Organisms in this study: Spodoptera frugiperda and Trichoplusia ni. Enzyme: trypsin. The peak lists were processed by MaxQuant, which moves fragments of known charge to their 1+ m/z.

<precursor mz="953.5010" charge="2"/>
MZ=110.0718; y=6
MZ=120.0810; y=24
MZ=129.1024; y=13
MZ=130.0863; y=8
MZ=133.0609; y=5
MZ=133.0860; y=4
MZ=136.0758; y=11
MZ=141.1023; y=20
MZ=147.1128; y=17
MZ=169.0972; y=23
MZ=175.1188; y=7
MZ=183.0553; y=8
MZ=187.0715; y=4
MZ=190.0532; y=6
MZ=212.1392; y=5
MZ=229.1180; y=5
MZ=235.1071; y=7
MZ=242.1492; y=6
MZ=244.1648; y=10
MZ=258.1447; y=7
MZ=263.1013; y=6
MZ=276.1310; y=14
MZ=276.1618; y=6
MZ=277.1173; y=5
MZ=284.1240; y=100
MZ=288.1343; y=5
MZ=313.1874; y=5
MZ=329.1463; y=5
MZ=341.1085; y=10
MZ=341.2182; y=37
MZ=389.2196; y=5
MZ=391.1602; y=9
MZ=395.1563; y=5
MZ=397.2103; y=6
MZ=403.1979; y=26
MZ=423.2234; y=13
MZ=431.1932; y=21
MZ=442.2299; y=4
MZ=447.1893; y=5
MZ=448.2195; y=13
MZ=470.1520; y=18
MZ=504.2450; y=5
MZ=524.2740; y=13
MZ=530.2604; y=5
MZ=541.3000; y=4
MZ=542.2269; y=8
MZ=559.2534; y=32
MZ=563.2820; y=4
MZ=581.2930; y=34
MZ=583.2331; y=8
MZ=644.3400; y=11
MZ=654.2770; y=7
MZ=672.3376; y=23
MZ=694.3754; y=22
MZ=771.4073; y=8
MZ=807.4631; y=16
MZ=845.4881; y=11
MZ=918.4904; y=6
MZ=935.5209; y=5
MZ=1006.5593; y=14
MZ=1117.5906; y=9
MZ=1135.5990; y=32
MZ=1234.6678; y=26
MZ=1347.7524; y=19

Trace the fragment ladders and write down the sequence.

Precursor m/z = 953.5010, charge = 2+, neutral mass = 1904.987 Da.

We read the y series from the C-terminus, starting from water plus a proton (19.018):
y1 147.1128: +128.0950 = K
y3 423.2234: +276.1106 = a gap (could be E + F, in either order)
y4 524.2740: +101.0506 = T
y5 581.2930: +57.0190 = G
y6 694.3754: +113.0824 = L/I
y7 807.4631: +113.0877 = L/I
y8 935.5209: +128.0578 = Q
y9 1006.5593: +71.0384 = A
y10 1135.5990: +129.0397 = E
y11 1234.6678: +99.0688 = V
y12 1347.7524: +113.0846 = L/I
Last y ion to MH+: 558.24 = an unassigned stretch

The b-ion series, read from the N-terminus, with a start of 1.007 (one proton):
b2 169.0972: +168.0899 = a gap (could be A + P, in either order)
b3 284.1240: +115.0268 = D
b4 431.1932: +147.0692 = F
b5 559.2534: +128.0602 = Q
b6 672.3376: +113.0842 = L/I
b7 771.4073: +99.0697 = V

These steps get as far as {168.0899}DFQLVEAQLLGT{276.1106}K, leaving the gaps open. L is written for L/I.

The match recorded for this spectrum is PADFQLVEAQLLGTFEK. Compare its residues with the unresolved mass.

168.0899: PA, 168.090 by calculation
276.1106: FE, 276.111 by calculation
Total: 1904.988 Da calculated, 1904.987 Da from the precursor.

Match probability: 0.99
Fragment matches: 120.0810: immonium F | 129.1024: y(1)-18 | 130.0863: y(1)-17 | 141.1023: a(2) | 147.1128: y(1) | 169.0972: b(2) | 187.0715: int AD | 229.1180: int VE | 235.1071: int DF-28 | 242.1492: int QL | 258.1447: y(2)-18 | 263.1013: int DF | 277.1173: int FE | 284.1240: b(3) | 313.1874: int AQL | 329.1463: int EAQ | 341.2182: int QLV | 389.2196: int FQL | 391.1602: int DFQ | 403.1979: a(4) | 423.2234: y(3) | 431.1932: b(4) | 442.2299: int EAQL | 504.2450: int DFQL | 524.2740: y(4) | 542.2269: b(5)-17 | 559.2534: b(5) | 563.2820: y(5)-18 | 581.2930: y(5) | 644.3400: a(6) | 672.3376: b(6) | 694.3754: y(6) | 771.4073: b(7) | 807.4631: y(7) | 918.4904: y(8)-17 | 935.5209: y(8) | 1006.5593: y(9) | 1117.5906: y(10)-18 | 1135.5990: y(10) | 1234.6678: y(11) | 1347.7524: y(12)